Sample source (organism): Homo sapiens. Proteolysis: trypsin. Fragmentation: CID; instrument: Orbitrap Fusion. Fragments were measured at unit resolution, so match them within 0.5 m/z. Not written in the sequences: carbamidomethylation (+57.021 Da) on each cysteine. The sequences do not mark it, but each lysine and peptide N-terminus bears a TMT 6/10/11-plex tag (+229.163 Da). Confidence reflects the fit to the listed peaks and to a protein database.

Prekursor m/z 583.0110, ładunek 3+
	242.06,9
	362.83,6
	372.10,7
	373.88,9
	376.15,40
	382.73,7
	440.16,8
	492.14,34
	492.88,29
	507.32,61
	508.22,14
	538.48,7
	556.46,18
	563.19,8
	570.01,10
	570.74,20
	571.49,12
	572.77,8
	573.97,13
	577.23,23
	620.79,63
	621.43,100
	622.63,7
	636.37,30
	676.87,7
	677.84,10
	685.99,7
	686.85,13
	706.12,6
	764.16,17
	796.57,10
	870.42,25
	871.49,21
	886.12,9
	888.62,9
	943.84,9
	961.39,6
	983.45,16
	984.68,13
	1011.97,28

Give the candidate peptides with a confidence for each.
* NILTAQLQEMK	99%

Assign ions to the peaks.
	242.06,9 ?
	362.83,6 b5-H2O²⁺
	372.10,7 b5²⁺
	373.88,9 ?
	376.15,40 y1
	382.73,7 y4²⁺
	440.16,8 b2-NH3
	492.14,34 b7²⁺
	492.88,29 ?
	507.32,61 y2
	508.22,14 y2 iso1
	538.48,7 ?
	556.46,18 b8²⁺
	563.19,8 ?
	570.01,10 ?
	570.74,20 ?
	571.49,12 ?
	572.77,8 ?
	573.97,13 ?
	577.23,23 p-H2O³⁺
	620.79,63 b9²⁺
	621.43,100 ?
	622.63,7 ?
	636.37,30 y3
	676.87,7 ?
	677.84,10 ?
	685.99,7 ?
	686.85,13 b10²⁺
	706.12,6 ?
	764.16,17 y4
	796.57,10 ?
	870.42,25 b6
	871.49,21 ?
	886.12,9 ?
	888.62,9 ?
	943.84,9 ?
	961.39,6 ?
	983.45,16 b7
	984.68,13 ?
	1011.97,28 ?

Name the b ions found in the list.
b5, b6, b7, b8, b9 and b10.

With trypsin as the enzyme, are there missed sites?
The peptide contains none.